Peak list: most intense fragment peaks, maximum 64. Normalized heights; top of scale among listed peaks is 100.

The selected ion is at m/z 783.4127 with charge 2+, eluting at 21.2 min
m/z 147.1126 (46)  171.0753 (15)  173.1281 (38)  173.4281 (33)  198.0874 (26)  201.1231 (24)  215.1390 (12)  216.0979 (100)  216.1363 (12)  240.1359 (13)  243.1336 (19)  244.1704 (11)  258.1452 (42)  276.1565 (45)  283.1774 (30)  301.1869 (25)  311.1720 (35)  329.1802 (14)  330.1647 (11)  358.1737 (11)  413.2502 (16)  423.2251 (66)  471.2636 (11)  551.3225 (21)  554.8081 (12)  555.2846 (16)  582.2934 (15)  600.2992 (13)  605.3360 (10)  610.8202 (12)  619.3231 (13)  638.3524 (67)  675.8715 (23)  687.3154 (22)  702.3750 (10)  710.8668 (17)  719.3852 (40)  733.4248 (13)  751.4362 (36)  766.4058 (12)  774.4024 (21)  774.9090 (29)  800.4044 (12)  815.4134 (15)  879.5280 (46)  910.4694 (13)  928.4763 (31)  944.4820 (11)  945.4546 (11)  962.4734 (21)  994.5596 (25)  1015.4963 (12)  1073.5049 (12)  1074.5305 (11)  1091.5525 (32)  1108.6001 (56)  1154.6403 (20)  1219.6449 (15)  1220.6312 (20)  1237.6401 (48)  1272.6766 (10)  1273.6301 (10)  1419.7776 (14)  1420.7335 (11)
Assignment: GASLENDKISKFEK - firm, 99%
PTMs: none
Error: +0.7 ppm
Bonds covered: 12 of 13
Protein: Fructose-1,6-bisphosphatase (glpX, D5RCD7)
Residues: 250-263
Organism: Fusobacterium nucleatum
Neutral mass: 1564.811 Da
Residues the ladder does not order: G1-A2
Fragment annotation: 147.1126 y(1) | 276.1565 y(2) | 423.2251 y(3) | 551.3225 y(4) | 638.3524 y(5) | 751.4362 y(6) | 879.5280 y(7) | 994.5596 y(8) | 1108.6001 y(9) | 554.8081 y(9)^2 | 1237.6401 y(10) | 619.3231 y(10)^2 | 675.8715 y(11)^2 | 719.3852 y(12)^2 | 216.0979 b(3) | 329.1802 b(4) | 928.4763 b(9) | 1015.4963 b(10) | 258.1452 y(2)-H2O | 733.4248 y(6)-H2O | 1219.6449 y(10)-H2O | 1220.6312 y(10)-NH3 | 610.8202 y(10)-NH3^2 | 1420.7335 y(12)-NH3 | 710.8668 y(12)-NH3^2 | 198.0874 b(3)-H2O | 311.1720 b(4)-H2O | 910.4694 b(9)-H2O | 1272.6766 b(12)-H2O | 1273.6301 b(12)-NH3 | 301.1869 a(4) | 774.4024 precursor-H2O^2 | 774.9090 precursor-NH3^2 | 173.1281 int(SL-CO) | 201.1231 int(SL) | 215.1390 int(LE-CO) | 216.1363 int(SK) | 243.1336 int(LE) | 330.1647 int(SLE) | 358.1737 int(NDK)

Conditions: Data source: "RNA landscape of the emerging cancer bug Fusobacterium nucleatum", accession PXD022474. Species: Fusobacterium nucleatum subsp. nucleatum ATCC 23726. Peptides were generated by digestion with trypsin. How were the spectra acquired? On Orbitrap Fusion, using HCD.